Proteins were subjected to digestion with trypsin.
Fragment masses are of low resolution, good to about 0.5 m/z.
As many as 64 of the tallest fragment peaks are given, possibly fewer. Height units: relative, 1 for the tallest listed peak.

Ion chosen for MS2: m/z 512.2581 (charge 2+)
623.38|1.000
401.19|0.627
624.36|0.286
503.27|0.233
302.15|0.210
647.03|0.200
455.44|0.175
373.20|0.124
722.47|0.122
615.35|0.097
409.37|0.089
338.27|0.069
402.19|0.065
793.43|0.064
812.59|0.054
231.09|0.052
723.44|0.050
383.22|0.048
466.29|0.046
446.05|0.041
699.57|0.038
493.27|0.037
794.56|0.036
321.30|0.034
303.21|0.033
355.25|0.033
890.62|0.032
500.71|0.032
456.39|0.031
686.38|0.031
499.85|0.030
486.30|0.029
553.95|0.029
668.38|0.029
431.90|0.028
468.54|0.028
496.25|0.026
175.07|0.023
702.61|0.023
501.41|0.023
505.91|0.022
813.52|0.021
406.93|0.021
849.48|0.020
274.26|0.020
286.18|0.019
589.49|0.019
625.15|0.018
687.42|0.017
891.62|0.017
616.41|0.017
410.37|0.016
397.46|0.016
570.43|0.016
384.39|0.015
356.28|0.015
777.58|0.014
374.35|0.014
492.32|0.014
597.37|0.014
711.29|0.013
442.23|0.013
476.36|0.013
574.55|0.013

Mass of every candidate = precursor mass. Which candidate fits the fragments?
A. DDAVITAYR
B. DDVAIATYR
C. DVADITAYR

Which one? A, DDAVITAYR. Counting the matched b and y ions gives 13 for A, 9 for B and 9 for C.

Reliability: confident
Annotation:
y5	623.38
b4	401.19
y5 iso1	624.36
parent-18^2	503.27
b3	302.15
a4	373.20
y6	722.47
b6	615.35
y3	409.37
y2	338.27
b4 iso1	402.19
y7	793.43
b2	231.09
y6 iso1	723.44
b4-18	383.22
y4-17	493.27
y7 iso1	794.56
y2-17	321.30
b7	686.38
a5	486.30
b7-18	668.38
b5-18	496.25
y1	175.07
b8	849.48
b7 iso1	687.42
b6 iso1	616.41
y3 iso1	410.37
b4-18 iso1	384.39